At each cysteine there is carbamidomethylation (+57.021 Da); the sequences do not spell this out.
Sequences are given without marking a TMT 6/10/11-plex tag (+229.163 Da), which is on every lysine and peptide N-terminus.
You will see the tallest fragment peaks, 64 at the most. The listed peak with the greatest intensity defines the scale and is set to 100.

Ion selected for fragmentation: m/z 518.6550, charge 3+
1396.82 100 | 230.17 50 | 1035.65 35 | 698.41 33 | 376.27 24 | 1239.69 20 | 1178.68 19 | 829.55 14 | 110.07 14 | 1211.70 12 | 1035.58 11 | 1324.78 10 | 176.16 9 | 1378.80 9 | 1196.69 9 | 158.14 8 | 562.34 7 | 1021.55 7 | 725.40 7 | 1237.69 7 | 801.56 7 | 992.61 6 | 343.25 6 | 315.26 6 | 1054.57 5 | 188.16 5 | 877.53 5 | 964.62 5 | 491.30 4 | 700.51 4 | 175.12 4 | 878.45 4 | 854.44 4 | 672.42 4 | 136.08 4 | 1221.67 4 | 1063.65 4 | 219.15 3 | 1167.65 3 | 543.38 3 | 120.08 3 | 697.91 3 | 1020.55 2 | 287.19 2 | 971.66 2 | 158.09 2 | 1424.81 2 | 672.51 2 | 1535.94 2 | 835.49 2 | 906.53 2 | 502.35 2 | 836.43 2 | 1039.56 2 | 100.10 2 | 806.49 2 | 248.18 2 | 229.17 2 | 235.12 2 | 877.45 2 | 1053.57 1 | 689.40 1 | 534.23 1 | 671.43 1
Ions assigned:
* 376.27 = y1
* 491.30 = y2
* 562.34 = y3
* 725.40 = y4
* 854.44 = y5
* 1211.70 = y6
* 343.25 = b1
* 700.51 = b2
* 829.55 = b3
* 992.61 = b4
* 1063.65 = b5
* 1178.68 = b6
* 836.43 = y5-18
* 315.26 = a1
* 672.51 = a2
* 801.56 = a3
* 964.62 = a4
* 1035.65 = a5
* 136.08 = imm. Y
* 230.17 = whole tag
Peptide call: IKEYADK
Est. probability: 99%
Other candidates: -
PTMs: only the fixed ones | Backbone bonds with an ion: 6 of 6 | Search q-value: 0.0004 | Neutral mass: 1552.943 Da

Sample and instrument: Organism: Nematostella vectensis. Experimental condition: material: decellularized mesoglea (extracellular matrix). Protein digestion was performed with trypsin. Analysis was carried out on Q Exactive.